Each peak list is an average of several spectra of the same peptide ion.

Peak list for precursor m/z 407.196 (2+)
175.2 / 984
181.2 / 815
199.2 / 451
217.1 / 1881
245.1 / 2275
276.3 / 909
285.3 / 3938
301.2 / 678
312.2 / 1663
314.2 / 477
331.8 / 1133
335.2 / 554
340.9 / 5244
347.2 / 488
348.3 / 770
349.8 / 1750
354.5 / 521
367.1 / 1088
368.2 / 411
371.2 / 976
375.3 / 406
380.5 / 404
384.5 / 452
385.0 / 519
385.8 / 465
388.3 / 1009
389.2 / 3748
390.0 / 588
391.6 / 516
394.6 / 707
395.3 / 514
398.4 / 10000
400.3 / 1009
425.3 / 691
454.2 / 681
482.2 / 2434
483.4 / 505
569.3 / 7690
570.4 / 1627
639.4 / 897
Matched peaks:
y1 +R	175.2
y2 +H	312.2
y3 +L	425.3
y4 +G	482.2
y5 +S	569.3
y5(2+)	285.3
y6(2+) +E	349.8
b2 +DE	245.1
b4 +SG	389.2
b6 +LH	639.4
y5-H2O(2+)	276.3
b3-H2O	314.2
b4-H2O	371.2
a2	217.1
precursor-H2O(2+)	398.4
y4 M+1	483.4
y5 M+1	570.4
Suggested sequence: DESGLHR
Assignment confidence: 0.99
Modified residues: none
Chemical formula: C32H52N12O13
Theoretical neutral mass: 812.3777 Da
Explained intensity: 69%
Bonds covered: 6 of 6
Protein match: tRNA-aminoacylation cofactor arc1 (SPAC30C2.04, Q9P6K7)
Residues: 421-427
Protein's organism: Schizosaccharomyces pombe

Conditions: Species: Schizosaccharomyces pombe. Fragmented by CID. Fragments were measured at unit resolution, so match them within 0.5 m/z.